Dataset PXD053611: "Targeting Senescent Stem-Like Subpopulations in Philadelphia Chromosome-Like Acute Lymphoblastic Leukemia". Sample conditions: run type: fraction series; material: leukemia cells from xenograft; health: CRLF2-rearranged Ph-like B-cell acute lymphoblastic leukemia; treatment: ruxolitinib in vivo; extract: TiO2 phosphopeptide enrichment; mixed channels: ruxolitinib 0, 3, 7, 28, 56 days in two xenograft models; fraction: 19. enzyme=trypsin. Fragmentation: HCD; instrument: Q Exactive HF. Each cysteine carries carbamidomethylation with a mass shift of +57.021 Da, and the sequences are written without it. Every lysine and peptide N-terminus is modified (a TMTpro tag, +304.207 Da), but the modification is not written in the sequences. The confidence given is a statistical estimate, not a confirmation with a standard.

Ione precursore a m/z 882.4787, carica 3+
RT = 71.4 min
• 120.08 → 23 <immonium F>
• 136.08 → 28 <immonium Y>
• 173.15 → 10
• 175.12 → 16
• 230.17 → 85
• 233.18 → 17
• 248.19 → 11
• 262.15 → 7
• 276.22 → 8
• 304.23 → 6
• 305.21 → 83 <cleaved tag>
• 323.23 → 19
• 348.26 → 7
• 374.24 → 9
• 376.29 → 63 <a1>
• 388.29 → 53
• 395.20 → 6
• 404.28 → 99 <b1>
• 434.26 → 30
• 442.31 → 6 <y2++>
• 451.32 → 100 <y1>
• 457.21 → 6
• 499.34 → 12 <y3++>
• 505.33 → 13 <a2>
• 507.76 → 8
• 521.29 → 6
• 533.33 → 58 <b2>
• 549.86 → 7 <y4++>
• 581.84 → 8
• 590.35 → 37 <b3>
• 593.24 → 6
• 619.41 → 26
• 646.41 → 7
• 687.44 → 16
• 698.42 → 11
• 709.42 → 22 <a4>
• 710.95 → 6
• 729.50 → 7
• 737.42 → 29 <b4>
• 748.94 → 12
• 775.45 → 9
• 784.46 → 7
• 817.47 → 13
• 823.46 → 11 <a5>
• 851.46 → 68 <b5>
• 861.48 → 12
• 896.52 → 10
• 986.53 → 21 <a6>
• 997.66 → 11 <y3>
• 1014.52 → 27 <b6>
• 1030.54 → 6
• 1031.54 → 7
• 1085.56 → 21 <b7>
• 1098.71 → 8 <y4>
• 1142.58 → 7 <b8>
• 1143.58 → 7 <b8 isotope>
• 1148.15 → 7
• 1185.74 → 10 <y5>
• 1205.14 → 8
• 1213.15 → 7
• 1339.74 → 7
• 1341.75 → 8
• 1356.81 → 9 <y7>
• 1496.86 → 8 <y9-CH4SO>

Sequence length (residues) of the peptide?
It contains 16 residues.

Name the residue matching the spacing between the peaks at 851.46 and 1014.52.
The distance between the peaks is 163.06, which fits the residue mass of tyrosine (Y), 163.06.

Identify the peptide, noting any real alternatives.
VEGFNYAGM[Oxidation]GNSTNKK (0.99)